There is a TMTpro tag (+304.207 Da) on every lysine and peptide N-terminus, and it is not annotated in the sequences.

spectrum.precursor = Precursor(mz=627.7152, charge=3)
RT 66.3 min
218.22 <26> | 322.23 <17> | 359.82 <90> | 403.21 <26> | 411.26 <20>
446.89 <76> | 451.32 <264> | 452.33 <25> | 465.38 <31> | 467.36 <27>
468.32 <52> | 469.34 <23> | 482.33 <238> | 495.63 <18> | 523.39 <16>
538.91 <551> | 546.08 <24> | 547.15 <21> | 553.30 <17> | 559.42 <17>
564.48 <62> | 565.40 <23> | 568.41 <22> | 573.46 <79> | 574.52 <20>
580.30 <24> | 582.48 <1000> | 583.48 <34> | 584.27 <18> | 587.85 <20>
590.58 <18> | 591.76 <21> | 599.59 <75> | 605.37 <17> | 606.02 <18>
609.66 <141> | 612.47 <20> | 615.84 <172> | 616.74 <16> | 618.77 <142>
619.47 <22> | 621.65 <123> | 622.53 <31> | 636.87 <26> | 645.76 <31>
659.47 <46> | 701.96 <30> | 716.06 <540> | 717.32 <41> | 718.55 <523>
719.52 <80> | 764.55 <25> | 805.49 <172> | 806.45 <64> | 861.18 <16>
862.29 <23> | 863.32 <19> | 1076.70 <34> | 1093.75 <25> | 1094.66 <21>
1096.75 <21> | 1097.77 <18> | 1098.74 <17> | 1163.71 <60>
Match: SSTAAVAAISPGIK, 0.99
Modified residues: only the fixed ones
Chemical formula: C71[13C]14H147N17[15N]4O25
Theoretical neutral mass: 1880.1228 Da
Taxon: Drosophila melanogaster
Precursor neutral mass: 1880.124 Da
Fragment matches:
| m/z | ion |
|---|---|
| 359.82 | y4++ |
| 446.89 | b7++ |
| 451.32 | y1+ or a2+ |
| 482.33 | b8++ |
| 538.91 | b9++ |
| 564.48 | y2+ |
| 565.40 | y2+ M+1 |
| 573.46 | b10-H2O++ |
| 582.48 | b10++ |
| 615.84 | y10++ |
| 659.47 | b12++ |
| 701.96 | y12++ |
| 716.06 | b13++ |
| 718.55 | y4+ |
| 719.52 | y4+ M+1 |
| 805.49 | y5+ |
| 806.45 | y5+ M+1 |
| 1076.70 | b9+ |
| 1163.71 | b10+ |

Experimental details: Sample source (organism): Drosophila melanogaster. Protein cleavage by trypsin. Spectra were acquired by CID fragmentation; the instrument was Orbitrap Fusion Lumos. MS2 resolution: low (0.5 m/z tolerance).